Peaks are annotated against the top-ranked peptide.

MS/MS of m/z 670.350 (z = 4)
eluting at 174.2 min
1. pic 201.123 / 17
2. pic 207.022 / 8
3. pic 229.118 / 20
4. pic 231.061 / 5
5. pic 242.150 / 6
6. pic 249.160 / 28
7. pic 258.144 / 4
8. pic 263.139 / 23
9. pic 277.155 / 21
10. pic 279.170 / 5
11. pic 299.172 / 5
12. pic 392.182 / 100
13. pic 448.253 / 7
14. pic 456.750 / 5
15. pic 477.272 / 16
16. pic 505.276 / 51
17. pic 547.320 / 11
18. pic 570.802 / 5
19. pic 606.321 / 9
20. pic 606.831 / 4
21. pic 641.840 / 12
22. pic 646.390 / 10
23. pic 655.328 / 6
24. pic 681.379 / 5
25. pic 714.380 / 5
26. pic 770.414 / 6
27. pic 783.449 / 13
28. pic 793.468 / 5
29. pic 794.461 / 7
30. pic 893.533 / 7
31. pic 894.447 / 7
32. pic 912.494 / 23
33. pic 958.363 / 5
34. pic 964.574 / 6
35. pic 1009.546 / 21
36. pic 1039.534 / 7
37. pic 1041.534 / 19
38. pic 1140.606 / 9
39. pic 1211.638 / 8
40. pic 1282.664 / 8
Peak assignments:
mz,ion
448.25,y4
547.32,y5
646.39,y6
783.45,y7
912.49,y8
456.75,y8^2
1041.53,y9
1140.61,y10
570.80,y10^2
1211.64,y11
606.32,y11^2
1282.66,y12
641.84,y12^2
770.41,y15^2
299.17,b3
1039.53,b10
242.15,int. AVA
258.14,int. SAV
Best hit: LGQFLGHQSAVSAVAAVEEHVVSVSR as its M+1 isotope
Est. probability: 85%
Could also be: LGQFLGHQ(deam)SAVSAVAAVEEHVVSVSR (confidence 5%)
Either deamidation, or the instrument picked a heavier isotope.
PTMs: none | Matched intensity: 31% | Bonds covered: 12 of 25 | Protein: Telomerase protein component 1 (TEP1, Q99973) | Position in protein: 2141-2166

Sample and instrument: Source species: Homo sapiens. Cleaved with trypsin. The method of fragmentation was HCD.